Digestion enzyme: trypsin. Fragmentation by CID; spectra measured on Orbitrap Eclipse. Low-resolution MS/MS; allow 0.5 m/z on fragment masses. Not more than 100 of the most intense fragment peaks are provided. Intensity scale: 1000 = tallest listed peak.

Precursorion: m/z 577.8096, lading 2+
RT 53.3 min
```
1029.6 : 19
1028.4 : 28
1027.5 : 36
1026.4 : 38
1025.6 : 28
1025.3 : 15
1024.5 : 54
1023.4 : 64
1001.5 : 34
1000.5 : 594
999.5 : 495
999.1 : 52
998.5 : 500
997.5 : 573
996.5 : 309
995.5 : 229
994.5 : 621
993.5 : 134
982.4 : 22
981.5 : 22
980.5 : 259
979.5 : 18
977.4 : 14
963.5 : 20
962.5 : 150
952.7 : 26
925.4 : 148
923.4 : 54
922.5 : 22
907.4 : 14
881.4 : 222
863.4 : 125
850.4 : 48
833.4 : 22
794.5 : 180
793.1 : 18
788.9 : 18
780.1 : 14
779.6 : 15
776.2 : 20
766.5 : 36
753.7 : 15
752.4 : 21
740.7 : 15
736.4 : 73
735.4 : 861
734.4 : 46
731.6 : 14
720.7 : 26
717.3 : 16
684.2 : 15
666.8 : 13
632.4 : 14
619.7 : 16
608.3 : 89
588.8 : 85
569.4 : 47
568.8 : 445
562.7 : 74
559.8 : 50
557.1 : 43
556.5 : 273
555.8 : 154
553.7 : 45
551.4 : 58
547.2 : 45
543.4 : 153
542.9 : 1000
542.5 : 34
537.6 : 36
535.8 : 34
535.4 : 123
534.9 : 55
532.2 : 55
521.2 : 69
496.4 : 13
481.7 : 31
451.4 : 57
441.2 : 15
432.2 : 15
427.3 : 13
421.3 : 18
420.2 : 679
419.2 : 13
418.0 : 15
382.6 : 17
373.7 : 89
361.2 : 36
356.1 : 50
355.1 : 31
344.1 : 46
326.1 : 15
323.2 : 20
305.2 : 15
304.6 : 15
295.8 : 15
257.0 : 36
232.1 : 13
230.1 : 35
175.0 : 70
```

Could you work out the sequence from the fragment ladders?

The precursor sits at m/z 577.8096 with charge 2+, so the neutral mass is 1153.605 Da.

Series: y; read from: C-terminus; start: water plus a proton (19.018):
y1 175.0: +156.0 = R
y? 361.2: +186.2 = a gap, perhaps W, or A + D, or E + G, or S + V
y? 547.2: +186.0 = W
y? 735.4: +188.2 = a gap, perhaps G + M, or S + T
Mass difference, last y ion to MH+: 419.2 = D with the terminal +304.21

Starting from a proton (1.007), the b series reads from the N-terminus:
b1 420.2: +419.2 = D with the terminal +304.21
b2 521.2: +101.0 = T
b3 608.3: +87.1 = S
b4 794.5: +186.2 = W
b5 881.4: +86.9 = S
b6 980.5: +99.1 = V
Subtracting water and the last b ion from MH+: 156.1 = R

matched_peptide = (tmtpro)-DTSWSVR; calculated_mass = 1153.605 Da.

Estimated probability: 99%
Ion assignments: 175.0 (y(1)), 344.1 (y(3)-NH3), 361.2 (y(3)), 420.2 (b(1)), 421.3 (b(1) isotope), 521.2 (b(2)), 547.2 (y(4)), 568.8 (precursor-H2O^2), 608.3 (b(3)), 735.4 (y(6)), 736.4 (y(6) isotope), 794.5 (b(4)), 863.4 (b(5)-H2O), 881.4 (b(5)), 962.5 (b(6)-H2O), 963.5 (b(6)-H2O isotope), 980.5 (b(6)), 981.5 (b(6) isotope)